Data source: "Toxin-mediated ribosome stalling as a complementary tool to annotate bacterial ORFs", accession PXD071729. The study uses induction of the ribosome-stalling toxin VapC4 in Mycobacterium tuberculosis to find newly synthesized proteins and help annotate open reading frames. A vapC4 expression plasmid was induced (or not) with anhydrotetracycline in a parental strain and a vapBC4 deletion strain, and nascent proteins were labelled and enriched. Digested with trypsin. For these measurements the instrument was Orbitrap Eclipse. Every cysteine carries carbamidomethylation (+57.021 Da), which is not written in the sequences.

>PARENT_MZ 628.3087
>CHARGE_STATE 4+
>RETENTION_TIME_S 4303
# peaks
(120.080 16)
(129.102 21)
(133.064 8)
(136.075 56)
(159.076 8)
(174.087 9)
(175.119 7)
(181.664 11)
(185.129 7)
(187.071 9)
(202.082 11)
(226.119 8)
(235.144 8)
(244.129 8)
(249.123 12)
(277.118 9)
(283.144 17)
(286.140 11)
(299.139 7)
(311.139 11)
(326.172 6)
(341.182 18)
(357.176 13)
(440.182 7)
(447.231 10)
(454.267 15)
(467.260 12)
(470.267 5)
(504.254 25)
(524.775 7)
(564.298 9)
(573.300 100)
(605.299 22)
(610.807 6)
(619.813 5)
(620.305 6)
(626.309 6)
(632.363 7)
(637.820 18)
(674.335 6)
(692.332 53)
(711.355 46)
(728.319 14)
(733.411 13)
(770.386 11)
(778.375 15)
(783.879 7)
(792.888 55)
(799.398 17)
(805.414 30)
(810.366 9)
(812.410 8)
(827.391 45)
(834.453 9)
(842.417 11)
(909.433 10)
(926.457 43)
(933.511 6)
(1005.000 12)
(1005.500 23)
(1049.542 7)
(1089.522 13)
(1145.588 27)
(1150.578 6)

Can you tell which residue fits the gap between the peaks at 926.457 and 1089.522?
A residue mass of 163.063, that of tyrosine (Y), matches the observed gap of 163.065.

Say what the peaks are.
y1+ +R = 175.119; y4+ +SAN = 447.231; y5+ +G = 504.254; y6+ +T = 605.299; y7+ +S = 692.332; y8+ +L = 805.414; y9+ +K = 933.511; y9++ = 467.260; y10++ +D = 524.775; y11+ +P = 1145.588; y11++ = 573.300; y12++ +E = 637.820; y13++ +F = 711.355; y14++ +Y = 792.888; y15++ +V = 842.417; y18++ +PEV = 1005.000; y21+++ +GDK = 770.386; y22+++ +S = 799.398; b2+ +NS = 202.082; b7+ = 728.319; b8+ +V = 827.391; b9+ +V = 926.457; b10+ +Y = 1089.522; y11-H2O++ = 564.298; y14-H2O++ = 783.879; b8-NH3+ = 810.366; b9-NH3+ = 909.433; a2+ = 174.087; internal-TG = 159.076; internal-DK = 244.129; internal-FE-CO = 249.123; internal-FE = 277.118; internal-YF-CO = 283.144; internal-YF = 311.139; internal-PEV = 326.172; internal-DKP = 341.182; internal-YFE = 440.182; internal-KPEV = 454.267; imm F = 120.080; imm Y = 136.075; y18++ 13C = 1005.500

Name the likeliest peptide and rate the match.
NSGDKPEVVYFEPDKLSTGSANR
Estimated probability: 0.99
Runners-up: -

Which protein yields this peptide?
Putative fatty-acid--CoA ligase FadD21 (fadD21, P9WQ49), residues 341 to 363.

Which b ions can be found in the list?
b2, b7, b8, b9 and b10.

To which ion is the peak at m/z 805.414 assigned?
That peak, m/z 805.414, is y8+: the last 8 residues (LSTGSANR), charge 1+.

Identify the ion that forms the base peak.
m/z 573.300 represents y11++, namely the last 11 residues (PDKLSTGSANR), charge 2+.